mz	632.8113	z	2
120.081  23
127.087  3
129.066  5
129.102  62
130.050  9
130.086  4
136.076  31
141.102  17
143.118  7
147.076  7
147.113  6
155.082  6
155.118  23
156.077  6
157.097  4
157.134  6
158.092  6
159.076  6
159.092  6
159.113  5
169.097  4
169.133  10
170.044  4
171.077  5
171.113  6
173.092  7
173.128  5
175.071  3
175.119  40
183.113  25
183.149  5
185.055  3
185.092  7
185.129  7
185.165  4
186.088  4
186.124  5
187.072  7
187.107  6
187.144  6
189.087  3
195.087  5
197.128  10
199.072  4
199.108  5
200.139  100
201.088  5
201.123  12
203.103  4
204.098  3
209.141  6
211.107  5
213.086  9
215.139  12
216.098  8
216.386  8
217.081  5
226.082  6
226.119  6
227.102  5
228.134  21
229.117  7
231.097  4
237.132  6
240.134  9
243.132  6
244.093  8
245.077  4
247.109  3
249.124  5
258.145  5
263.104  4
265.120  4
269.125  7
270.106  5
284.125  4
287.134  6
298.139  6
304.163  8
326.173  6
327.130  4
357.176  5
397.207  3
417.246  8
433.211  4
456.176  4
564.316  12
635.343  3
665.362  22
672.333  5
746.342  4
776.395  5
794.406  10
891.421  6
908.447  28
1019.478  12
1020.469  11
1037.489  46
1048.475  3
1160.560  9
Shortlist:
1) NIENETFIER: firm
Modifications: none | Formula: C54H85N15O20 | Theoretical neutral mass: 1263.6095 Da | Precursor mass error: -1.2 ppm | Observed mass: 1263.608 Da | Peptide ends: one end was not made by the enzyme | Residues the ladder does not order: N1-I2
Peak assignments:
m/z 175.119: y1
m/z 304.163: y2
m/z 417.246: y3
m/z 564.316: y4
m/z 665.362: y5
m/z 794.406: y6
m/z 908.447: y7
m/z 1037.489: y8
m/z 228.134: b2
m/z 357.176: b3
m/z 158.092: y1-NH3
m/z 287.134: y2-NH3
m/z 776.395: y6-H2O
m/z 891.421: y7-NH3
m/z 1019.478: y8-H2O
m/z 1020.469: y8-NH3
m/z 211.107: b2-NH3
m/z 200.139: a2
m/z 120.081: immonium F

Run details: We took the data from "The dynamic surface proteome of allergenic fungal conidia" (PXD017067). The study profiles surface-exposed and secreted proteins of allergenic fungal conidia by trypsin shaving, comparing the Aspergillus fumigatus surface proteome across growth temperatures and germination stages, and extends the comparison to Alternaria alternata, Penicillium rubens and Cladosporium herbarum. Sample conditions: organism: Alternaria alternata; material: resting conidia. The protease used was trypsin. The measurements were made on Q Exactive.